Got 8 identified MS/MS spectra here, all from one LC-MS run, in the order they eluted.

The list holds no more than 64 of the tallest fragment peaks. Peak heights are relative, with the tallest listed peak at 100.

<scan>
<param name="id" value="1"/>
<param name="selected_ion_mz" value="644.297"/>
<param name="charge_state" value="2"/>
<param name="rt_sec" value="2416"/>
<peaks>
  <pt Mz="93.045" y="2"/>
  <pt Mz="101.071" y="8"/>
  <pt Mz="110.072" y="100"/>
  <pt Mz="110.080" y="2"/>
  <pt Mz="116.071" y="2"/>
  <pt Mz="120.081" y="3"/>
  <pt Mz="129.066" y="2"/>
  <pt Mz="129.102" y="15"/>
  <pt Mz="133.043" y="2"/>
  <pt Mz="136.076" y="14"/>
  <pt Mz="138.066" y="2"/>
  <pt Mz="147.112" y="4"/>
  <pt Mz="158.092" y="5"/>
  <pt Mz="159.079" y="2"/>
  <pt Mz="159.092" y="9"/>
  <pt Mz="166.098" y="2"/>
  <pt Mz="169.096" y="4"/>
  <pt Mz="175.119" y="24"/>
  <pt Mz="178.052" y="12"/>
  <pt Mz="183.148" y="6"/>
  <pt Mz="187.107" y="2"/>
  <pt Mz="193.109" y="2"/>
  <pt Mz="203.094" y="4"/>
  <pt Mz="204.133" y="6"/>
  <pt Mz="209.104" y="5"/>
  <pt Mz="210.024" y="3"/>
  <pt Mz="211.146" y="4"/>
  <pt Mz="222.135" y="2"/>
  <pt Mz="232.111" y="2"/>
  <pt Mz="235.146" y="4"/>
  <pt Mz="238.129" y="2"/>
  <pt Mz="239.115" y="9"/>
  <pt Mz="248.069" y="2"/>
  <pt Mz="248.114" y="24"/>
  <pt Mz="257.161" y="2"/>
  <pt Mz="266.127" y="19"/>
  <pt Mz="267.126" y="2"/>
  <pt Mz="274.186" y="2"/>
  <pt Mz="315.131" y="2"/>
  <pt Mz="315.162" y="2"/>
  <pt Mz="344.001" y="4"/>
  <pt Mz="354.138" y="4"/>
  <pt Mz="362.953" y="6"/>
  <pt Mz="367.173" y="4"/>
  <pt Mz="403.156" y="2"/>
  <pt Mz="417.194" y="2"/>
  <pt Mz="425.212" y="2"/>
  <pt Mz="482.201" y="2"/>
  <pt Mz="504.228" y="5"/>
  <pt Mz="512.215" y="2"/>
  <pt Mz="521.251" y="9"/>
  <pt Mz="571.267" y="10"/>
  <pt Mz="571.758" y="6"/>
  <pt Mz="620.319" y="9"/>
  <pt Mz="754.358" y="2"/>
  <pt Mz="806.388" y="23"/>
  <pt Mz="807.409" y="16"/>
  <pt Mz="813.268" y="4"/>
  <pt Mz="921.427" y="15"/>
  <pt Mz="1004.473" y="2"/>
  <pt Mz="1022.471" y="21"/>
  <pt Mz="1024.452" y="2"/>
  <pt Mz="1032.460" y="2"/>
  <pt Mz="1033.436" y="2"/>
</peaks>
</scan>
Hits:
1) GAHTDWVSC[+57.0215]VR - high
Elemental formula: C54H82N18O17S
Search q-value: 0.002
Residues the ladder does not order: G1-A2, S8-C9
Labelled peaks: 101.07: a(2), 110.07: imm H, 129.07: b(2), 133.04: imm C(cam), 158.09: y(1)-NH3, 159.09: imm W, 169.10: internal VS-H2O, 175.12: y(1), 187.11: internal VS, 209.10: internal AH, 238.13: a(3), 239.12: internal HT, 248.07: internal SC[+57.0215], 248.11: b(3)-H2O, 257.16: y(2)-NH3, 266.13: b(3), 274.19: y(2), 367.17: b(4), 417.19: y(3)-NH3, 482.20: b(5), 504.23: y(4)-NH3, 521.25: y(4), 571.27: y(9)-H2O^2+, 571.76: y(9)-NH3^2+, 620.32: y(5), 921.43: y(7), 1004.47: y(8)-H2O, 1022.47: y(8)

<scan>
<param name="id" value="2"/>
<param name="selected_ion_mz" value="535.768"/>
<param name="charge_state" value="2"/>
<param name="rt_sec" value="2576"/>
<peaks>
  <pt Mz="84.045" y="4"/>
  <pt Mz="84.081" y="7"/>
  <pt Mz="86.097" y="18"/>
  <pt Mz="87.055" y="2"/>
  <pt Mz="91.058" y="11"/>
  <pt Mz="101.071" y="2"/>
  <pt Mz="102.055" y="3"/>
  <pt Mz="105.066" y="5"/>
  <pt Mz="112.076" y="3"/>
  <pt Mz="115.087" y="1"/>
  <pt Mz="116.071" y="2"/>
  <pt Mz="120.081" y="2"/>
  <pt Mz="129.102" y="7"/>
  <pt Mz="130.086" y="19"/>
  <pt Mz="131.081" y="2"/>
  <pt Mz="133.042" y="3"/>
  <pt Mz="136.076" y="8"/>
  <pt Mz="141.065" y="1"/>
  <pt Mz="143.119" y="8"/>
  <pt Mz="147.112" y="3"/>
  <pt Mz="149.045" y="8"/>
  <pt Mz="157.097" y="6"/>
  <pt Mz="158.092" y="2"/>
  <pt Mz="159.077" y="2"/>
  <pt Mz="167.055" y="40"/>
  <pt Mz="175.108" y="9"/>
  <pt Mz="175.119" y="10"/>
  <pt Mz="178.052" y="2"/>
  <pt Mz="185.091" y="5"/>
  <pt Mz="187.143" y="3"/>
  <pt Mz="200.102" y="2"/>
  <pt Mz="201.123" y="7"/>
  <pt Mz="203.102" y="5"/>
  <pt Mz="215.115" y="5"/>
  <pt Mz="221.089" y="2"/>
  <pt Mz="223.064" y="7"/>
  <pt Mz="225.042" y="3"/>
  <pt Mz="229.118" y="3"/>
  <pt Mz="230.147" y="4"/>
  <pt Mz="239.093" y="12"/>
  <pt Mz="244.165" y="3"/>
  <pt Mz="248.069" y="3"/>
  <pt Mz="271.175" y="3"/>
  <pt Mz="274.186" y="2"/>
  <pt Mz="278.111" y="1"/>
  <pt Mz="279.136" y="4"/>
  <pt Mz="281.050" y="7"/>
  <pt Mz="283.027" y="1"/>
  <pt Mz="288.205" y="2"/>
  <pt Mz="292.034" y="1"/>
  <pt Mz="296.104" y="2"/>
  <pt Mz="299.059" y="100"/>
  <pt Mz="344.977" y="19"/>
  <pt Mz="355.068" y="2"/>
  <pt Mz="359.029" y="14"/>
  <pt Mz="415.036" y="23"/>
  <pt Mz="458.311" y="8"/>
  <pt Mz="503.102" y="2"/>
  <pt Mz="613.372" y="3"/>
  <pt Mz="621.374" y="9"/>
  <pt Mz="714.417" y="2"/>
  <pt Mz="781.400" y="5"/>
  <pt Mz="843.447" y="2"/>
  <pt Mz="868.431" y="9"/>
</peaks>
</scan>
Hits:
1) TTSC[+57.0215]YGIIR - high
Elemental formula: C45H75N13O15S
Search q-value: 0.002
Residues the ladder does not order: G6-I7
Labelled peaks: 86.10: imm L/I, 133.04: imm C(cam), 136.08: imm Y, 158.09: y(1)-NH3, 175.11: a(2), 175.12: y(1), 185.09: b(2)-H2O, 203.10: b(2), 271.18: y(2)-NH3, 288.21: y(2), 458.31: y(4), 621.37: y(5), 781.40: y(6), 868.43: y(7)

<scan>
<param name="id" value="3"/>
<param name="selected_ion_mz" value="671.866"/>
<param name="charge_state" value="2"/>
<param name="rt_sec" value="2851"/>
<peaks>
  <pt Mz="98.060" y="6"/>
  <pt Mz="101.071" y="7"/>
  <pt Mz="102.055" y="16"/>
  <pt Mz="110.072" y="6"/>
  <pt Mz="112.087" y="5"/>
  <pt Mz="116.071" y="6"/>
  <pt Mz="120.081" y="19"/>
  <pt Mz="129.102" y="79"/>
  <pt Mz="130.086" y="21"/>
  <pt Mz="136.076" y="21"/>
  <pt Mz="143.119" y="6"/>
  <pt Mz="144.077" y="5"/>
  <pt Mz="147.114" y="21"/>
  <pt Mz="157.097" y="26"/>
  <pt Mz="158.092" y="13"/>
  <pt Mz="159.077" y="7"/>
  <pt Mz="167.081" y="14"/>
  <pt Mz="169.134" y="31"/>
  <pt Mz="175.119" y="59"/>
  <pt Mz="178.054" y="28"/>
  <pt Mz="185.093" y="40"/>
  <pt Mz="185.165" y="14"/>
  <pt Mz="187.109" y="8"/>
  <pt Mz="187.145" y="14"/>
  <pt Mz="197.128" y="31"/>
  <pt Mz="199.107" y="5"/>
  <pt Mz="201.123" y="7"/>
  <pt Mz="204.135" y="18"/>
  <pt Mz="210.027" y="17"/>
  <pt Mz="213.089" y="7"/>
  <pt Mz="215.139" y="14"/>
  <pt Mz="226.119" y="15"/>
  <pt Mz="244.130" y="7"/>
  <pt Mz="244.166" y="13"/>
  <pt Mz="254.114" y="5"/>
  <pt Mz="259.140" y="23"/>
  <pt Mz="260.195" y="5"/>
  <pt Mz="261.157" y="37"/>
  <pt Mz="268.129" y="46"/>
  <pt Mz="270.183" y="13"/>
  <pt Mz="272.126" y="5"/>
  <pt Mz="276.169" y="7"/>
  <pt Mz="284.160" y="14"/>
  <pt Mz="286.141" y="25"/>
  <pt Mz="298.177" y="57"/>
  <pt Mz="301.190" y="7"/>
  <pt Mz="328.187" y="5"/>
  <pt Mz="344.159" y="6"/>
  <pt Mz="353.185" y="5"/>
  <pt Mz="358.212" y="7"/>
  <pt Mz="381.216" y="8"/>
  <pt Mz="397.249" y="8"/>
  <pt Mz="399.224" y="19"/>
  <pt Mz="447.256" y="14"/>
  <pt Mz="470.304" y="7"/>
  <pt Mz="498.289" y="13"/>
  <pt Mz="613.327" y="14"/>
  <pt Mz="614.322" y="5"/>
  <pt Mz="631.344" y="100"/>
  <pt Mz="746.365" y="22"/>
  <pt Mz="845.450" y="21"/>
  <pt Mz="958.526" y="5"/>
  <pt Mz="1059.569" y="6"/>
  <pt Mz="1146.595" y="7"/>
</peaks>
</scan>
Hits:
1) VPSTLVDPSSVNK - high
Elemental formula: C58H99N15O21
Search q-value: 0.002
Residues the ladder does not order: V1-P2, P8-S9, S10-V11
Labelled peaks: 129.10: y(1)-H2O, 130.09: y(1)-NH3, 147.11: y(1), 169.13: a(2), 197.13: b(2), 244.13: y(2)-NH3, 254.11: internal PSS-H2O, 261.16: y(2), 268.13: internal PST-H2O, 272.13: internal PSS, 284.16: b(3), 286.14: internal PST, 328.19: internal LVD, 399.22: internal PSTL, 447.26: y(4), 498.29: b(5), 613.33: y(6)-H2O, 614.32: y(6)-NH3, 631.34: y(6), 746.37: y(7), 845.45: y(8), 958.53: y(9), 1059.57: y(10), 1146.60: y(11)

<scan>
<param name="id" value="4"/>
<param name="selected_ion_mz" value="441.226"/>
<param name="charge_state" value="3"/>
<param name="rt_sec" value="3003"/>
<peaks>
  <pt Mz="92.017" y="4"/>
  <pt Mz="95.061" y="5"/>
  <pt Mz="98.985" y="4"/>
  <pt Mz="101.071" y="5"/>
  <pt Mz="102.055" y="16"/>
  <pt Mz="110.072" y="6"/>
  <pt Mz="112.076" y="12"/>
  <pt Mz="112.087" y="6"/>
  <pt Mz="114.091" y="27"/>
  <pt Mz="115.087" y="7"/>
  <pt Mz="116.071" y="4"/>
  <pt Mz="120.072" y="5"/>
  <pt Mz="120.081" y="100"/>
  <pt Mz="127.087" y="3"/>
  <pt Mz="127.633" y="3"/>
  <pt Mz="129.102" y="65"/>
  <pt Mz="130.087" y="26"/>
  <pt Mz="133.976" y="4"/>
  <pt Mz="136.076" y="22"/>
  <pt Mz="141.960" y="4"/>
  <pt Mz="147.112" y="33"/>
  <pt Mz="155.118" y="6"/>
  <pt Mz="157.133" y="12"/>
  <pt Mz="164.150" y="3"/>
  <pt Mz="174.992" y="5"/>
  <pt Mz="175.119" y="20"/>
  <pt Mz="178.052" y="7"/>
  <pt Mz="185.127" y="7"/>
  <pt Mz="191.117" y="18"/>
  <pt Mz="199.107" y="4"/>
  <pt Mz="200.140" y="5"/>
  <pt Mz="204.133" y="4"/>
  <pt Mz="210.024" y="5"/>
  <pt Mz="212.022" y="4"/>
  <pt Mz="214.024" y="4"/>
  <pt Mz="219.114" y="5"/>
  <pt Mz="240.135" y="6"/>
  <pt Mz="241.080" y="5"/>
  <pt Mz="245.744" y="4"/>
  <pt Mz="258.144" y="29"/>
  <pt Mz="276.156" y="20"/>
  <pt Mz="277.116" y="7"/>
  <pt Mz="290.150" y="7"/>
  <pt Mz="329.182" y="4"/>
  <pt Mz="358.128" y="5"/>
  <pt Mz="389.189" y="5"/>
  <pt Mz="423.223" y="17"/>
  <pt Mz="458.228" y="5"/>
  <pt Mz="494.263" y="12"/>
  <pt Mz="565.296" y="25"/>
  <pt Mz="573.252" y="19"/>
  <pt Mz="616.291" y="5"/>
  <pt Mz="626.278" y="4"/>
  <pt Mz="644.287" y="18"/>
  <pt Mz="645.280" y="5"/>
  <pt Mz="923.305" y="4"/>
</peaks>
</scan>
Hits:
1) KAEEDALAAFEK - high
Elemental formula: C58H92N14O21
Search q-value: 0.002
Residues the ladder does not order: K1-A2
Labelled peaks: 102.06: imm E, 120.08: imm F, 129.10: y(1)-H2O, 130.09: y(1)-NH3, 147.11: y(1), 157.13: internal AL-CO, 185.13: internal AL, 191.12: internal AF-CO, 200.14: b(2), 219.11: internal AF, 258.14: y(2)-H2O, 276.16: y(2), 290.15: internal AAF, 329.18: b(3), 423.22: y(3), 458.23: b(4), 494.26: y(4), 565.30: y(5), 573.25: b(5), 616.29: a(6), 626.28: b(6)-H2O, 644.29: b(6)

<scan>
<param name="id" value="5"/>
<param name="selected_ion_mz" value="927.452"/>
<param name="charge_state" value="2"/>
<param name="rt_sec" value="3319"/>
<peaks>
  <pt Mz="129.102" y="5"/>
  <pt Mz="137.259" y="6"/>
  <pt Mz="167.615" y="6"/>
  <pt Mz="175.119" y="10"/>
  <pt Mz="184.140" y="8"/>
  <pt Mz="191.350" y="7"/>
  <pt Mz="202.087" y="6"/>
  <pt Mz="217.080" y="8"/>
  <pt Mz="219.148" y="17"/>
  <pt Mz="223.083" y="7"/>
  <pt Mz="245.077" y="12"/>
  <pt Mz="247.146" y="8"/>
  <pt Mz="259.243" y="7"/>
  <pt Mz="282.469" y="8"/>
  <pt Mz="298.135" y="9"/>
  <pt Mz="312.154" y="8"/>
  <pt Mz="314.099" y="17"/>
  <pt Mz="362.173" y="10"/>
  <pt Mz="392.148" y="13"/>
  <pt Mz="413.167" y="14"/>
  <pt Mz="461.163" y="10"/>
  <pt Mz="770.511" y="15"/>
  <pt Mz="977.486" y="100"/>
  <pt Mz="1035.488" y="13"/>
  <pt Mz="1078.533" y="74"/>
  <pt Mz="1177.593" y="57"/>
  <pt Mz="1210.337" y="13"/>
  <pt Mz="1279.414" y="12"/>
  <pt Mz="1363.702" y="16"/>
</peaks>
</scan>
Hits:
1) VFDESVVTPTNQQYAR - fairly high
Elemental formula: C81H124N22O28
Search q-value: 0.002
Residues the ladder does not order: V1-F2, S5-V6, P9-A15
Labelled peaks: 175.12: y(1), 219.15: a(2), 245.08: internal DE, 247.15: b(2), 362.17: b(3), 392.15: internal FDE, 977.49: y(8), 1078.53: y(9), 1177.59: y(10), 1363.70: y(12)

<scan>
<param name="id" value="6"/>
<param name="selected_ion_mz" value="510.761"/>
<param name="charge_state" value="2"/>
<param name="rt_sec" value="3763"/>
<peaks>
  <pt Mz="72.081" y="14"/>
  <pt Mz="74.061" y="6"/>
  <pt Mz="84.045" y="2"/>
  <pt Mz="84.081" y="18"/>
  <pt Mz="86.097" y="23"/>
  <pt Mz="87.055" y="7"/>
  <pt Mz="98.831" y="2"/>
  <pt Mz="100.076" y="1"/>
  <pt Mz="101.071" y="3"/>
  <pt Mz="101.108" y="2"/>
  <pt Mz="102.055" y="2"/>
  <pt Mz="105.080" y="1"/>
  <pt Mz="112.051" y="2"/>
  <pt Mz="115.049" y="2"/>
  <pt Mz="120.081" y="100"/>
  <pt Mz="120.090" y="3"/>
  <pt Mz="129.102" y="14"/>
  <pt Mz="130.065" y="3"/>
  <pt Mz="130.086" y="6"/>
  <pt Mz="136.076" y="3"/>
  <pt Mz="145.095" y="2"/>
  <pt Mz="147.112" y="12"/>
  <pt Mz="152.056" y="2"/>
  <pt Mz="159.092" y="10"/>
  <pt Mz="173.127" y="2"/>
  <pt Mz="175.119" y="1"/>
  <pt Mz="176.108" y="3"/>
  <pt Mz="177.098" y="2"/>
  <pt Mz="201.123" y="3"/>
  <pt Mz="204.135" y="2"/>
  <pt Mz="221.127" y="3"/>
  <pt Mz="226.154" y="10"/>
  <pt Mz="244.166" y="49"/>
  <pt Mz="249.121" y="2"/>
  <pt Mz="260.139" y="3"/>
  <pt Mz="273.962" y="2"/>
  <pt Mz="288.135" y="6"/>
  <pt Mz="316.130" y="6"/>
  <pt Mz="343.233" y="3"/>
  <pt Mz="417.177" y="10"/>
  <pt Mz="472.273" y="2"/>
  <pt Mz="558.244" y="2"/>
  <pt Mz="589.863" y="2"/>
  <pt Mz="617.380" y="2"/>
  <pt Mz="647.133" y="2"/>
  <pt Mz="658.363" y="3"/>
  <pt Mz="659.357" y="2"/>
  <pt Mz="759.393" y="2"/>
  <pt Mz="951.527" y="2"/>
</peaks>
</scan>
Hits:
1) GGFTWEVPK - high
Elemental formula: C49H69N11O13
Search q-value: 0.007
Residues the ladder does not order: none
Labelled peaks: 72.08: imm V, 74.06: imm T, 84.05: imm E-H2O, 84.08: imm K-NH3, 87.06: a(2), 101.11: imm K, 102.06: imm E, 115.05: b(2), 120.08: imm F, 129.10: y(1)-H2O, 130.09: y(1)-NH3, 147.11: y(1), 159.09: imm W, 221.13: internal FT-CO, 226.15: y(2)-H2O, 244.17: y(2), 249.12: internal FT, 316.13: internal WE, 343.23: y(3), 417.18: internal TWE, 472.27: y(4), 658.36: y(5), 759.39: y(6)

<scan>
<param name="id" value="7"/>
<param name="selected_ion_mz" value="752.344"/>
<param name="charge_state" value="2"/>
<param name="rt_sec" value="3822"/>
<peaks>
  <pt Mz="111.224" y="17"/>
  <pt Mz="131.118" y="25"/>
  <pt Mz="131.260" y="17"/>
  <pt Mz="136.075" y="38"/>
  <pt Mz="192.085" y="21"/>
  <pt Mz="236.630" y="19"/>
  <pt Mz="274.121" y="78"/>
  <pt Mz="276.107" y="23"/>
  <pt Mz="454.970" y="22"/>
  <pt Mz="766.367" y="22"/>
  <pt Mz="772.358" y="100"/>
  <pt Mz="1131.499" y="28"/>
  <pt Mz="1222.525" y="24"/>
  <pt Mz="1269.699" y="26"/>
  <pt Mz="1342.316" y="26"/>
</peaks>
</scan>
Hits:
1) LC[+57.0215]VPFDPNAEEGR - fairly high
Elemental formula: C64H98N18O22S
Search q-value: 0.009
Residues the ladder does not order: L1-C2, P4-D6, P7-R13
Labelled peaks: 274.12: b(2), 772.36: y(7), 1131.50: y(10)

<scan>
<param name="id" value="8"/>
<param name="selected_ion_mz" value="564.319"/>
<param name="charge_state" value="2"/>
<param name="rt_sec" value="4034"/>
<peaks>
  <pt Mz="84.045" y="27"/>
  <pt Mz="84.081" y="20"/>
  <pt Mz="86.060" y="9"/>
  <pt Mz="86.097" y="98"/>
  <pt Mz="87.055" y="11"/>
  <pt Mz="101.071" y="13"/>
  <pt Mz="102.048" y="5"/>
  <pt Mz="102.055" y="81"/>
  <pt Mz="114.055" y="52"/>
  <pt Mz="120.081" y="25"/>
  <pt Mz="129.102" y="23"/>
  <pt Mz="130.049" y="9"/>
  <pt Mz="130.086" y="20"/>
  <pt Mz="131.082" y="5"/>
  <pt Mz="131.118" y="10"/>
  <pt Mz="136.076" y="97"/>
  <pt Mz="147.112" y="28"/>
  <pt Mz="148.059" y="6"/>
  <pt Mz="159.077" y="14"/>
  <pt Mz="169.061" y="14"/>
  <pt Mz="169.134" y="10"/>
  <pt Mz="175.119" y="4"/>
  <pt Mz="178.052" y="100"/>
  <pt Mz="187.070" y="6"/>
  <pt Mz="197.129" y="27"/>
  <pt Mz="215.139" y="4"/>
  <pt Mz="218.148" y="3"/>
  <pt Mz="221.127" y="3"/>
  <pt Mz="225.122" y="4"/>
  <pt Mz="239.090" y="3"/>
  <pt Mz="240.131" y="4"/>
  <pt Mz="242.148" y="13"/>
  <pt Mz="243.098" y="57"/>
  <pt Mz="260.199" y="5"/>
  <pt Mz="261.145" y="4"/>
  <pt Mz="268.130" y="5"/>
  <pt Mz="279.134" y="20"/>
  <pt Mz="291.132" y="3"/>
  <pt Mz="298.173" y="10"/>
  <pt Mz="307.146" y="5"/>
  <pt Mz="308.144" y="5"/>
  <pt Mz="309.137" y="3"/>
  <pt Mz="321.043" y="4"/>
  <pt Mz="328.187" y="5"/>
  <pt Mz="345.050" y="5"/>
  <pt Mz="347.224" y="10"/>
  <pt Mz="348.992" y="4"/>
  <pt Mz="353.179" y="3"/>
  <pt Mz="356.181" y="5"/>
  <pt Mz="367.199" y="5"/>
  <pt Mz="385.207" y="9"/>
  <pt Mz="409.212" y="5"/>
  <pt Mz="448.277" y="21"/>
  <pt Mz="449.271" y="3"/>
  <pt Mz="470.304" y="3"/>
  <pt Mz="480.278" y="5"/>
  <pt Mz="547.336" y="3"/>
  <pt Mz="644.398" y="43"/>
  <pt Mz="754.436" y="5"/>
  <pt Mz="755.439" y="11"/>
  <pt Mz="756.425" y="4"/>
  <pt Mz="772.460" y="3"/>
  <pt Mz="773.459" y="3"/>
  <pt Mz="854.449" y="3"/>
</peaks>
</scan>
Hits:
1) [+42.0106]-AELQPVTSLK - high
Elemental formula: C50H86N12O17
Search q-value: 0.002
Residues the ladder does not order: none
Labelled peaks: 84.05: imm E-H2O, 84.08: imm K-NH3, 86.06: a(1), 86.10: imm L/I, 101.07: imm Q, 102.06: imm E, 114.06: b(1), 129.10: y(1)-H2O, 130.09: y(1)-NH3, 147.11: y(1), 243.10: b(2), 260.20: y(2), 328.19: a(3), 347.22: y(3), 356.18: b(3), 385.21: internal PVTS, 448.28: y(4), 547.34: y(5), 644.40: y(6), 754.44: y(7)-H2O, 755.44: y(7)-NH3, 772.46: y(7)

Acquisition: This one is from Trypanosoma brucei. The study asks which peptidases bloodstream Trypanosoma brucei release, since these generate the oligopeptide quorum-sensing signal that drives stumpy-form differentiation. Proteins released into serum-free medium by slender forms, stumpy forms and stumpy forms 3 h or 6 h into differentiation were analysed in biological triplicate. Candidate peptidases were then tested by inducible overexpression and knockout in mouse infections. Parasites incubated 2 h in serum-free Creek's Minimal Medium; supernatant acetone-precipitated, short SDS-PAGE, in-gel trypsin digestion; nano-HPLC (Acclaim PepMap 50 cm) on Q Exactive, 90 min gradient, MASCOT search. Sample details: material: culture supernatant (released proteins); medium: Creek's Minimal Medium without serum; time: stumpy form; extract: acetone-precipitated protein, in-gel trypsin digest. Peptides were generated by digestion with trypsin. Spectrometer: Q Exactive.